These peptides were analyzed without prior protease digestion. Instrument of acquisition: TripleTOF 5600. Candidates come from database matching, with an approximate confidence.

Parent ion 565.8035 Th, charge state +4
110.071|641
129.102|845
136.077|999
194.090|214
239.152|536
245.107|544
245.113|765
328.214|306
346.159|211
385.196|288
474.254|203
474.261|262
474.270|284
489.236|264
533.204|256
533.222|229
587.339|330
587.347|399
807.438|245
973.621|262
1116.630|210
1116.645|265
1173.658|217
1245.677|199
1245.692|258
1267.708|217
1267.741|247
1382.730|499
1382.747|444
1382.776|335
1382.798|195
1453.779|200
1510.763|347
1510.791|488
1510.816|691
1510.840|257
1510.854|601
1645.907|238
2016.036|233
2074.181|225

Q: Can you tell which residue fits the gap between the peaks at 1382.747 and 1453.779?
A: The interval measures 71.032 and matches alanine (A), residue mass 71.037.

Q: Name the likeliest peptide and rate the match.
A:
1) HEKLLRTLFEDAGYLKTPE (0.99)

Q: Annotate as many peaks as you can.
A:
136.077	imm. Y
245.113	y2
110.071	imm. H
1510.791	b13
1382.747	b11
587.339	y5
807.438	y7
2016.036	b17
1267.708	b10
346.159	y3
474.254	y4
1453.779	b12